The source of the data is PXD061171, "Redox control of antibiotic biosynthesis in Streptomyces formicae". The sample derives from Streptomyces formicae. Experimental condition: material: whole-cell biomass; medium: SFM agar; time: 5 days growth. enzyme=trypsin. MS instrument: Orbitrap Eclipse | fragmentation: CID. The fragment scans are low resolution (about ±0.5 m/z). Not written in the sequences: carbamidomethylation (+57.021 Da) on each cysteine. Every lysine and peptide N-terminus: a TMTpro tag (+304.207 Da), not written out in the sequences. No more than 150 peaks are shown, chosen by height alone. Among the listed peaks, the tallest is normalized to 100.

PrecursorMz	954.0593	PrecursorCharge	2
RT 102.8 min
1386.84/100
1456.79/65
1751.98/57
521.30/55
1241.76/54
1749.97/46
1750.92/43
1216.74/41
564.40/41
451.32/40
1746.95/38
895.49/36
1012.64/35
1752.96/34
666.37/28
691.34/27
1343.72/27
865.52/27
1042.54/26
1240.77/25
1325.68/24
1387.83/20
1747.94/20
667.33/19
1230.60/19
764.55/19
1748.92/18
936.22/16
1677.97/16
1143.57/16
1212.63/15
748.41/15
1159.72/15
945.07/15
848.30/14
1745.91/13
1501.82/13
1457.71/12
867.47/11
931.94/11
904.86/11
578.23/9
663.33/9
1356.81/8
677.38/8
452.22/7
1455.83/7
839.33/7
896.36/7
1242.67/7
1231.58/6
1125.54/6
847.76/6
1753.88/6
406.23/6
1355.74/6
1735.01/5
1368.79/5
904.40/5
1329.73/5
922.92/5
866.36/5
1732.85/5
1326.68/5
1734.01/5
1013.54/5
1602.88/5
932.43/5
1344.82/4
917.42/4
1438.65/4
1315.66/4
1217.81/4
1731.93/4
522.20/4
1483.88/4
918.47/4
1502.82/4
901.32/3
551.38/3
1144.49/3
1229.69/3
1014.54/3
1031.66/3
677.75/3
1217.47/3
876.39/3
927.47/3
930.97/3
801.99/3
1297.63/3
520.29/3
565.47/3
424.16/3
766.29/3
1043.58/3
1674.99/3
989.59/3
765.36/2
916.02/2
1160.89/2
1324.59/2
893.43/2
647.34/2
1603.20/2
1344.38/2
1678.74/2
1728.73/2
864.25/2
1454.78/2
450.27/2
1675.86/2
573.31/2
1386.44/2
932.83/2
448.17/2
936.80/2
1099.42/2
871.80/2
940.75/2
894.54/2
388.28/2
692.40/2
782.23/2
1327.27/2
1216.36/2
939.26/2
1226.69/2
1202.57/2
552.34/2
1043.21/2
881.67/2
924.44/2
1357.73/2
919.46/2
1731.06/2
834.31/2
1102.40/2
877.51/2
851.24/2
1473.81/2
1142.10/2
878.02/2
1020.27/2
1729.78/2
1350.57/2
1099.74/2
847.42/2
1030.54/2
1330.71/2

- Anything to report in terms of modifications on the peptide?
  No, nothing to report.

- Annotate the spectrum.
  y1 451.32
y2 564.40
y4 764.55
y5 865.52
y6 1012.64
y7 1159.72
y8 1216.74
y9 1329.73
y10 1386.84
y11 1501.82
b1 406.23
b2 521.30
b3 578.23
b4 691.34
b5 748.41
b6 895.49
b7 1042.54
b8 1143.57
b9 1230.60
b10 1343.72
b11 1456.79
y10-H2O 1368.79
y11-H2O 1483.88
b8-H2O 1125.54
b9-H2O 1212.63
b10-H2O 1325.68
a4 663.33
a6 867.47
precursor-H2O²⁺ 945.07
y1 M+1 452.22
b2 M+1 522.20
y2 M+1 565.47
b4 M+1 692.40
y4 M+1 765.36
y5 M+1 866.36
b6 M+1 896.36
y6 M+1 1013.54
b8 M+1 1144.49
y7 M+1 1160.89
b9 M+1 1231.58
b10-H2O M+1 1326.68
y9 M+1 1330.71
y10 M+1 1387.83
b11 M+1 1457.71
y11 M+1 1502.82

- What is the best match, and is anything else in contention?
  1) TDGLGFFTSILK - very high, 99%

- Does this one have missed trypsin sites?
  There are none.

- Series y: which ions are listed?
  y1, y2, y4, y5, y6, y7, y8, y9, y10 and y11.

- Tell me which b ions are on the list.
  b1, b2, b3, b4, b5, b6, b7, b8, b9, b10 and b11.

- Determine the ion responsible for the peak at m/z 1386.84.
  m/z 1386.84 is y10: the last 10 residues (GLGFFTSILK), charge 1+.